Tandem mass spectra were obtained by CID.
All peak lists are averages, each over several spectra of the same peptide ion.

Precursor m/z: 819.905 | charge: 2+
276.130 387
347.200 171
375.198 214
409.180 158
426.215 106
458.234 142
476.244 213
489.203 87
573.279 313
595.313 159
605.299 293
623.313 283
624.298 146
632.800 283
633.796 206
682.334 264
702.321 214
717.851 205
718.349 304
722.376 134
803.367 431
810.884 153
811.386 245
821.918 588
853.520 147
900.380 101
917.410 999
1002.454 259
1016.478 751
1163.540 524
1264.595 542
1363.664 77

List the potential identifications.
{"GFAVTFVNTEFNHR": "99%"}

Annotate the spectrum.
426.215: y3, 573.279: y4, 702.321: y5, 803.367: y6, 917.410: y7, 1016.478: y8, 1163.540: y9, 1264.595: y10, 632.800: y10^2, 1363.664: y11, 682.334: y11^2, 717.851: y12^2, 276.130: b3, 375.198: b4, 476.244: b5, 623.313: b6, 722.376: b7, 900.380: y7-17, 458.234: b5-18, 605.299: b6-18, 347.200: a4, 595.313: a6, 810.884: p-18^2, 811.386: p-17^2, 718.349: y12^2 M+1

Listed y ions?
y3, y4, y5, y6, y7, y8, y9, y10, y11 and y12.

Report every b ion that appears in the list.
b3, b4, b5, b6 and b7.

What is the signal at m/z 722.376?
The ion observed at m/z 722.376 is b7. It represents the first 7 residues (GFAVTFV), charge 1+.

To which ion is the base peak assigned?
Identity of m/z 917.410: y7 - the last 7 residues (NTEFNHR), charge 1+.